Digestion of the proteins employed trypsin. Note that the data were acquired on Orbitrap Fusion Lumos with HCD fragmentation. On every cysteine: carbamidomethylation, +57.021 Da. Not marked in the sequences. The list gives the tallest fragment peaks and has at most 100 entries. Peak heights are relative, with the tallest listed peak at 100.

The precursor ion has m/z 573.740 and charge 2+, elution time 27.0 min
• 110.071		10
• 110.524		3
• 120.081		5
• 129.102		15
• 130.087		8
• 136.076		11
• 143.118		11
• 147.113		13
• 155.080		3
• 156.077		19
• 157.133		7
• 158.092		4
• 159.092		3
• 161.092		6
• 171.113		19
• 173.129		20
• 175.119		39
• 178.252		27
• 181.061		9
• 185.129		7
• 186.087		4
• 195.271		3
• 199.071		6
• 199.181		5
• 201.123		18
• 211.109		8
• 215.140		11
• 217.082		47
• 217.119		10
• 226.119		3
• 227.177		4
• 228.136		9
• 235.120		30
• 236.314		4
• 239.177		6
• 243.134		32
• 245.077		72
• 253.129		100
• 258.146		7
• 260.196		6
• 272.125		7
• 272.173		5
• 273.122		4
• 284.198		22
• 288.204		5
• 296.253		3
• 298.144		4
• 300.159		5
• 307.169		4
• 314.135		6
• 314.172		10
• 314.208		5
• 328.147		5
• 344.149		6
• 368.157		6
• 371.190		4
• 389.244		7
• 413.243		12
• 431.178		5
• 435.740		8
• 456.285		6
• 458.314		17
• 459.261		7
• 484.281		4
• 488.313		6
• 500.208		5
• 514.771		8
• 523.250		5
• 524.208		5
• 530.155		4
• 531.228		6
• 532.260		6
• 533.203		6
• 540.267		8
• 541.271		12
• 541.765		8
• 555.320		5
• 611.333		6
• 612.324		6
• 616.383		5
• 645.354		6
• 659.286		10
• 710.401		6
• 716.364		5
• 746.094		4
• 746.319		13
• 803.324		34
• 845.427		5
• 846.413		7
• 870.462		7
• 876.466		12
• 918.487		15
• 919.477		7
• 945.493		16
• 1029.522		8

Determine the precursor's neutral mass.
First m/z − 1.00728, then × 2: 1145.465 Da.

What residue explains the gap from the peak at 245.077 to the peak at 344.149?
Taking the difference yields 99.072, in agreement with valine (V), residue mass 99.068.

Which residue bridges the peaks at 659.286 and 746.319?
The observed gap, 87.033, agrees with the residue mass of serine (S), 87.032.

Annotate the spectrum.
156.077 → y1 +H
253.129 → y2 +P
368.157 → y3 +D
531.228 → y4 +Y
659.286 → y6 +GA
746.319 → y7 +S
803.324 → y8 +G
245.077 → b2 +DE
344.149 → b3 +V
235.120 → y2-H2O
217.082 → a2
273.122 → int(GSGA)
110.071 → imm H
136.076 → imm Y

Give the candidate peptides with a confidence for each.
DEVGSGAYDPH (near certain, 99%)

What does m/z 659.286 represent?
m/z 659.286, ion y6, the last 6 residues (GAYDPH), charge 1+.

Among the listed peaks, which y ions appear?
y1, y2, y3, y4, y6, y7 and y8.

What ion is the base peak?
That's y2 at m/z 253.129, in other words the last 2 residues (PH), charge 1+.

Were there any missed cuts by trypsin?
Missed sites: 0.